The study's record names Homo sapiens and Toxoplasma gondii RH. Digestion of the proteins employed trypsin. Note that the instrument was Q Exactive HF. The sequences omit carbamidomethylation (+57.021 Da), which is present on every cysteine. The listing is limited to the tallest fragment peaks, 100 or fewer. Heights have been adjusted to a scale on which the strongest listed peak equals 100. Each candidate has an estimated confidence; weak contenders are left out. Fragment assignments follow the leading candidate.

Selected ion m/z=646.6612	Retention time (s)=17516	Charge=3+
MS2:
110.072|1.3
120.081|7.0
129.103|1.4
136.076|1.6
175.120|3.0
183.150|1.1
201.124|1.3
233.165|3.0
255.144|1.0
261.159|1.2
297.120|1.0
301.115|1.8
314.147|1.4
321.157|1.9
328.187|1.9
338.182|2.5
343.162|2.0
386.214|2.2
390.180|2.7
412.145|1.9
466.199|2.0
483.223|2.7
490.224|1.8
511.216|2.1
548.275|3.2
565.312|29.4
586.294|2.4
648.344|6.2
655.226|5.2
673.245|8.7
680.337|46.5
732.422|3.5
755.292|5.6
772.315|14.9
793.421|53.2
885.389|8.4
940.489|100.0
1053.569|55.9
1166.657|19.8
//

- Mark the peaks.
  - y1 +R, 175.120
- y2 +Y, 338.182
- y4 +NI, 565.312
- y5 +D, 680.337
- y6 +I, 793.421
- y7 +F, 940.489
- y8 +L, 1053.569
- y9 +L, 1166.657
- b6, 673.245
- b7 +V, 772.315
- b8 +L, 885.389
- y2-17, 321.157
- y4-17, 548.275
- b4-18, 412.145
- b6-18, 655.226
- b7-17, 755.292
- internal-LF-28, 233.165
- internal-LF, 261.159
- internal-GQD, 301.115
- internal-QGQ, 314.147
- internal-DVL, 328.187
- internal-QDV, 343.162
- imm. F, 120.081
- imm. Y, 136.076

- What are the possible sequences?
  DEQGQDVLLFIDNIYR - 99%

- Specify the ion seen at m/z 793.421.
  The peak at m/z 793.421 is assigned to y6, which represents the last 6 residues (IDNIYR), charge 1+.